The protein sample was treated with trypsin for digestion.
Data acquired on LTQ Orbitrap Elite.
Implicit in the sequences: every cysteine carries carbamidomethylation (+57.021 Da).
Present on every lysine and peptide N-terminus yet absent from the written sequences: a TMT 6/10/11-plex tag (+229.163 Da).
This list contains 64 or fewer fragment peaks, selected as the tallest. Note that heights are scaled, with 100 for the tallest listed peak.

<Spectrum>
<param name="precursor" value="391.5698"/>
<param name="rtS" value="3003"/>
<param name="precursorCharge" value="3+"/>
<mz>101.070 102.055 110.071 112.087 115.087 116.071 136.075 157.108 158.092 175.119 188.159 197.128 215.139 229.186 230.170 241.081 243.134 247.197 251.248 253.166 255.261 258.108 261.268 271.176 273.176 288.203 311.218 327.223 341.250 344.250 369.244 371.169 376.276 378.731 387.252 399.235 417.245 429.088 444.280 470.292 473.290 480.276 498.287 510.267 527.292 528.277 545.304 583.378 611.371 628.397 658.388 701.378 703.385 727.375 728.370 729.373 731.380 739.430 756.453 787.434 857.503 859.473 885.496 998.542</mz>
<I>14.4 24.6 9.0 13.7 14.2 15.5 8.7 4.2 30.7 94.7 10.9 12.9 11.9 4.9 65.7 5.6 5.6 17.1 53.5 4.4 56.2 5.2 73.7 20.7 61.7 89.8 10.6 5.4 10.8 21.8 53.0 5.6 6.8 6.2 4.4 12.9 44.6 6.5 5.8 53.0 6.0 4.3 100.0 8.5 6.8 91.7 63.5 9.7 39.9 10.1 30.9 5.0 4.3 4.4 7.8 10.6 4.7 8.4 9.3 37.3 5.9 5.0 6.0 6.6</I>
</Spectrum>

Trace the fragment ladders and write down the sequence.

Charge 3+ and m/z 391.5698 put the neutral mass of the precursor at 1171.688 Da.

y series | from C-terminus | start H2O + H+ (19.018):
y1 175.119: +156.101 = R
y2 288.203: +113.084 = L/I
y3 417.245: +129.042 = E
y4 545.304: +128.059 = Q
y5 658.388: +113.084 = L/I
y6 787.434: +129.046 = E
The last y ion falls 385.26 short of MH+, which corresponds to R with the terminal +229.16

For the b series, read from the N-terminus and start from a proton (1.007):
b? 628.397: +627.390 = an open gap
b? 756.453: +128.056 = Q
b? 885.496: +129.043 = E
Subtract the last b ion from the whole peptide (MH+, less water): 269.19 = possibly L/I + R

Peptide: RELQELR | calculated mass: 1171.688 Da. The steps do not tell L from I, so the letters chosen there are not shown by the ladders.

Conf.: 0.99
Interpreted peaks:
b2-NH3 498.29
y1 175.12
y4-NH3 528.28
y2 288.20
intact tag 230.17
y4 545.30
y3 417.25
b3-NH3 611.37
y6 787.43
y5 658.39
y1-NH3 158.09
imm(E) 102.06
y2-NH3 271.18
imm(Q) 101.07
imm(R-NH3) 112.09
y3-H2O 399.24
int EL-CO 215.14
b3 628.40
b4 756.45
b4-NH3 739.43
y4-H2O 527.29
b4^2 378.73
b5 885.50
a5 857.50
int EL 243.13
int QE 258.11
y1-H2O 157.11